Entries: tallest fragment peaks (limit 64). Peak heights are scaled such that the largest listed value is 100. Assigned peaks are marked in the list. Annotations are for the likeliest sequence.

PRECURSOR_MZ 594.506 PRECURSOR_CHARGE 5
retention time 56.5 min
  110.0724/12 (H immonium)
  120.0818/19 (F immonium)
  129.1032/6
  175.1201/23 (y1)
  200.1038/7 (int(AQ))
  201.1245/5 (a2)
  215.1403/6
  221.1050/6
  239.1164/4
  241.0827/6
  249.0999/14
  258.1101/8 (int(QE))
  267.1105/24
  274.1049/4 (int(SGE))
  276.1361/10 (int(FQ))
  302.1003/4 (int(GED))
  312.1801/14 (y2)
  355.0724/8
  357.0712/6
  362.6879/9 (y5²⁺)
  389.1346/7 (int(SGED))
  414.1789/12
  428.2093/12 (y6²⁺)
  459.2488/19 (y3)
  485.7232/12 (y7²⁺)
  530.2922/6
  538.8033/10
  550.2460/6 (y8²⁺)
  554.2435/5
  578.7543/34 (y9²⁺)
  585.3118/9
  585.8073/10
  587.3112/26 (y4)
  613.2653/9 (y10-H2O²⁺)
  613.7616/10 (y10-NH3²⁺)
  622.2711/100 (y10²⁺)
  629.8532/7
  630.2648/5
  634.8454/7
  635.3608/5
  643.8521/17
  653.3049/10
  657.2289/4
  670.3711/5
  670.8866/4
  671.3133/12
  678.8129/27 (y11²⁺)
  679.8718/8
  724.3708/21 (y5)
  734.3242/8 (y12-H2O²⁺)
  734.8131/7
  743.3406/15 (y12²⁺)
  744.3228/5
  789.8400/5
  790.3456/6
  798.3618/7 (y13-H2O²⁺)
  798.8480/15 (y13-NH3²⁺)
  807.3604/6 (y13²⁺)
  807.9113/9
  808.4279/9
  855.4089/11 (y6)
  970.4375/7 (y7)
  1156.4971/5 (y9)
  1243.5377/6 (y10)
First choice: LDGVRQKIFQVAQELSGEDMHQFHR [secure, 99%]
Mods: none | Explained intensity: 65% | Cleavages seen: 13 of 24

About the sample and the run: Species sampled: Homo sapiens. Protease used: trypsin. MS/MS fragmentation: HCD.